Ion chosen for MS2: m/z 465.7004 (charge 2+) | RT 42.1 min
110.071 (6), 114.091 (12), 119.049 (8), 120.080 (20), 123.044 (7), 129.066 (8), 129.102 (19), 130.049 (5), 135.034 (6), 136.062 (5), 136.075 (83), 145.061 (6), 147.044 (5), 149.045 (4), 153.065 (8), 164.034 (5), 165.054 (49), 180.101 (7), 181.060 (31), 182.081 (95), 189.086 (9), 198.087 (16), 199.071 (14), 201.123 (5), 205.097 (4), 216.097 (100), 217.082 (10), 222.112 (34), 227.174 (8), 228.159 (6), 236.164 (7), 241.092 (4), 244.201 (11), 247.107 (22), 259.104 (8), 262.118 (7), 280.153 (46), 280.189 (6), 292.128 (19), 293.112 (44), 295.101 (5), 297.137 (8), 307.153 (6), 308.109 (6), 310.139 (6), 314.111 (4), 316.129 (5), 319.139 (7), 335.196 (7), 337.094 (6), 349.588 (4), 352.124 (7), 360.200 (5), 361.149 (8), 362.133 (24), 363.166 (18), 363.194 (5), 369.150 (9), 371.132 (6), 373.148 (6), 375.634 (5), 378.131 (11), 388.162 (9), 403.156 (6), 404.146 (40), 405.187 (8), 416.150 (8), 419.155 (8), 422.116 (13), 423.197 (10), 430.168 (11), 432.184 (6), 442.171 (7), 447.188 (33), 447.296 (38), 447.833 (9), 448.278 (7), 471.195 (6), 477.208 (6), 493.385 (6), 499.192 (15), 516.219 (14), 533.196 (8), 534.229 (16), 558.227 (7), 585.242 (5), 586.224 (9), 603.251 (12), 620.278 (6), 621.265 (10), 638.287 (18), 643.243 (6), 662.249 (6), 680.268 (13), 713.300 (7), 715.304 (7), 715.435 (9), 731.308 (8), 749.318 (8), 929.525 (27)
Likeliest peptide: SQFGGGSQY (0.99)
PTMs: none
Elemental formula: C40H55N11O15
Precursor mass error: -1.8 ppm
Intensity explained: 38%
Bond coverage: 6 of 8
Source protein: Eukaryotic translation initiation factor 3 subunit D (EIF3D, O15371)
Location: 61-69
Assignments: b2 (216.097); y1 (182.081); Y immonium (136.075); y2-NH3 (293.112); F immonium (120.080); y2-H2O (292.128); b3 (363.166); b6 (534.229); b2-H2O (198.087); b6-H2O (516.219); b2-NH3 (199.071); b7-H2O (603.251); b7 (621.265); b8-H2O (731.308); internal GGGS (259.104); b8 (749.318); internal FGGG (319.139); internal FGG (262.118); y7 (715.304); b5 (477.208); y2 (310.139); b4-NH3 (403.156)

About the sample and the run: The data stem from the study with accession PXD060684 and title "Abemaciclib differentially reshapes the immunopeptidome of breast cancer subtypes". The origin of the sample is Homo sapiens. Conditions of this sample: strain: CAMA-1; material: cell line; health: breast adenocarcinoma (HR+); treatment: vehicle (DMSO). Measurement was carried out with no protease digestion. MS instrument: LTQ FT.